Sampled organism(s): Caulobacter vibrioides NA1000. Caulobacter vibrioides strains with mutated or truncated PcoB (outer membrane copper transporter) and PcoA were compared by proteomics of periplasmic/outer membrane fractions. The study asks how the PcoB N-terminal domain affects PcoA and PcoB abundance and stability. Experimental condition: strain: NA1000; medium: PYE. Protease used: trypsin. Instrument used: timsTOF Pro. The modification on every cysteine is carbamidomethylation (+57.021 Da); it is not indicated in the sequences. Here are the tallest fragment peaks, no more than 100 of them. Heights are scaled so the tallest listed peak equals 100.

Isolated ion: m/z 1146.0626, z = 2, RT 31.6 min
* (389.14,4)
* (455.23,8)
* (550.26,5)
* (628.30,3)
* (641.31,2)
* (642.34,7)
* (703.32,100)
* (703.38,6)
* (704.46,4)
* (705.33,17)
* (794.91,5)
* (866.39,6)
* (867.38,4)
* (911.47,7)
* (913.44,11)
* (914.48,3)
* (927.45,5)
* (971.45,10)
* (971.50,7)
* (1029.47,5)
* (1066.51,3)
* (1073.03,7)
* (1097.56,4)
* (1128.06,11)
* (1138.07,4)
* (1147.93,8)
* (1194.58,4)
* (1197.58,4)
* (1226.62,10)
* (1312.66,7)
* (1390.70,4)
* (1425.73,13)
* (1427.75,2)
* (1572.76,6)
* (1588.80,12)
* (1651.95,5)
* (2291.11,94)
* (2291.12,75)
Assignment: TVIDVNRDPSGASLYPGQATTE (strong, 90%)
Modified residues: none
Elemental formula: C97H155N27O37
Precursor error: +1.3 ppm
Matched intensity: 52%
Bonds covered: 7 of 21
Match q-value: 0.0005
Protein's organism: Caulobacter vibrioides
Neutral mass: 2290.111 Da
Cleavage: one end was not made by the enzyme
Stretches of unproven order: T1-N6, R7-S10, G11-A12, P16-A19, T20-E22
Interpreted peaks: y7 703.32, y8 866.39, y10 1066.51, y12 1194.58, b6 642.34, b10 1097.56, b13 1312.66, b14 1425.73, b15 1588.80, b15++ 794.91, b19++ 971.50, b18-NH3++ 927.45, prec 2291.12, internal-PGQAT 455.23